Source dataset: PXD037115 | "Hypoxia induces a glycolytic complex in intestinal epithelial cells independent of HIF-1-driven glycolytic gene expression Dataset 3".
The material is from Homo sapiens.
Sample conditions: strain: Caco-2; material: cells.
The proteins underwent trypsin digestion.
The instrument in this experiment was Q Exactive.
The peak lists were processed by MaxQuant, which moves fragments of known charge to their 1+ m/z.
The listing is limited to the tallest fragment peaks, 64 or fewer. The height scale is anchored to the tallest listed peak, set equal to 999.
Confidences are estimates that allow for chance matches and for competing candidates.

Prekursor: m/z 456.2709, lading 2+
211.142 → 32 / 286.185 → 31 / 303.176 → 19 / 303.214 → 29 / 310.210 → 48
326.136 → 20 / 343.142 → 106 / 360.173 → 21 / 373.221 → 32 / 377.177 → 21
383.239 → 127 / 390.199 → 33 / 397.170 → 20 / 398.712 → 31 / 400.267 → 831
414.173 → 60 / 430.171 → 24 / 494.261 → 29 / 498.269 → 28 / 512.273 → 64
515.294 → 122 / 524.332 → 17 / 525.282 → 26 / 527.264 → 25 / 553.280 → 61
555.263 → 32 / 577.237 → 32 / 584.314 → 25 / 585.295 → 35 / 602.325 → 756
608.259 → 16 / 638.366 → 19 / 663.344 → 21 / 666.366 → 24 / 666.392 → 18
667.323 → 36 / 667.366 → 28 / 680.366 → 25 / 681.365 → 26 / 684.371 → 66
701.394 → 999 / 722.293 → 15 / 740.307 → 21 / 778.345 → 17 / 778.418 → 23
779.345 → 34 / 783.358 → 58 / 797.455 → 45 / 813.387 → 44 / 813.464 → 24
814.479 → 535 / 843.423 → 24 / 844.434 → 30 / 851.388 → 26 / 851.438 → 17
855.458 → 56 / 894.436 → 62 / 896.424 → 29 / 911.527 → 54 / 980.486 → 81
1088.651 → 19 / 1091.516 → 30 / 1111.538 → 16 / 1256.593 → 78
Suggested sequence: PLVSDPKR
Match confidence: 0.99
Alternatives: n/a
Modified residues: none
Formula: C40H70N12O12
Mass error: +4.0 ppm
Explained intensity: 72%
Bonds covered: 6 of 7
Taxon: Homo sapiens
Stretches of unproven order: K7-R8
Ion assignments:
211.142 → 32 b2 / 286.185 → 31 y2-NH3 / 303.176 → 19 none / 303.214 → 29 y2 / 310.210 → 48 b3
326.136 → 20 none / 343.142 → 106 none / 360.173 → 21 none / 373.221 → 32 none / 377.177 → 21 none
383.239 → 127 y3-NH3 / 390.199 → 33 none / 397.170 → 20 none / 398.712 → 31 none / 400.267 → 831 y3
414.173 → 60 none / 430.171 → 24 none / 494.261 → 29 b5-H2O / 498.269 → 28 y4-NH3 / 512.273 → 64 b5
515.294 → 122 y4 / 524.332 → 17 none / 525.282 → 26 none / 527.264 → 25 none / 553.280 → 61 none
555.263 → 32 none / 577.237 → 32 none / 584.314 → 25 y5-H2O / 585.295 → 35 y5-NH3 / 602.325 → 756 y5
608.259 → 16 none / 638.366 → 19 none / 663.344 → 21 none / 666.366 → 24 none / 666.392 → 18 none
667.323 → 36 none / 667.366 → 28 none / 680.366 → 25 none / 681.365 → 26 none / 684.371 → 66 y6-NH3
701.394 → 999 y6 / 722.293 → 15 none / 740.307 → 21 none / 778.345 → 17 none / 778.418 → 23 none
779.345 → 34 none / 783.358 → 58 none / 797.455 → 45 y7-NH3 / 813.387 → 44 none / 813.464 → 24 none
814.479 → 535 y7 / 843.423 → 24 none / 844.434 → 30 none / 851.388 → 26 none / 851.438 → 17 none
855.458 → 56 none / 894.436 → 62 none / 896.424 → 29 none / 911.527 → 54 parent / 980.486 → 81 none
1088.651 → 19 none / 1091.516 → 30 none / 1111.538 → 16 none / 1256.593 → 78 none